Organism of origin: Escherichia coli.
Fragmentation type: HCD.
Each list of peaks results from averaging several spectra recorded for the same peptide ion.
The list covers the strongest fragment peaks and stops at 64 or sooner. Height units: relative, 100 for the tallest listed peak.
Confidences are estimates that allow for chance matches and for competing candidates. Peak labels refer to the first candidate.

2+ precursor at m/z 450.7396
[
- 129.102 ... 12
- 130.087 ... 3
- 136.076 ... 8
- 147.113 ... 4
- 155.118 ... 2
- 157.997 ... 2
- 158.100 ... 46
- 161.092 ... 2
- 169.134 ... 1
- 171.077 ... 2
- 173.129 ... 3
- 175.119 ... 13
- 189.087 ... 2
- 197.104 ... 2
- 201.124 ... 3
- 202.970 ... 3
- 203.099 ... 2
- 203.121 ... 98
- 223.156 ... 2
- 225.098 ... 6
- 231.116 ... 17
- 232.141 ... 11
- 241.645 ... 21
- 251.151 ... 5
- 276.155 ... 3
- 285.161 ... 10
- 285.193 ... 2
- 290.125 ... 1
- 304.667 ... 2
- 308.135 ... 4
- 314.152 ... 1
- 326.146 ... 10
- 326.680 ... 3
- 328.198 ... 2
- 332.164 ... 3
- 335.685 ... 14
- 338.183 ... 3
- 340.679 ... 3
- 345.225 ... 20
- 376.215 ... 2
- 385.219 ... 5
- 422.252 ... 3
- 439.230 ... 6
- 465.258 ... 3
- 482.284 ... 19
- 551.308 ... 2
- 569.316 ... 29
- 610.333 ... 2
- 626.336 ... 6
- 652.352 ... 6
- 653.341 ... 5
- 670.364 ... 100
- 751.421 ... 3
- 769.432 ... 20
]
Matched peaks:
ion	m/z
y1 +R	175.119
y2 +G	232.141
y3 +L	345.225
y4 +H	482.284
y4^2	241.645
y5 +S	569.316
y5^2	285.161
y6 +T	670.364
y6^2	335.685
y7 +V	769.432
y7^2	385.219
b2 +MV	231.116
b3 +T	332.164
y3-NH3	328.198
y4-NH3	465.258
y5-H2O	551.308
y5-H2O^2	276.155
y6-H2O	652.352
y6-NH3	653.341
y6-H2O^2	326.680
y7-H2O	751.421
y7-H2O^2	376.215
b3-H2O	314.152
a2	203.121
int. TS-CO	161.092
int. TS-H2O	171.077
int. VT-CO	173.129
int. TS	189.087
int. SH-CO	197.104
int. VT	201.124
int. HL-CO	223.156
int. SH	225.098
int. HL	251.151
int. TSH-H2O	308.135
int. TSH	326.146
int. SHL	338.183
int. TSHL	439.230
Proposed peptide: MVTSHLGR (confidence 0.99)
Mods: none | Formula: C37H65N13O11S | Intensity explained: 82% | Bonds covered: 7 of 7 | Protein: Phosphoglycerate kinase (pgk, P0A799)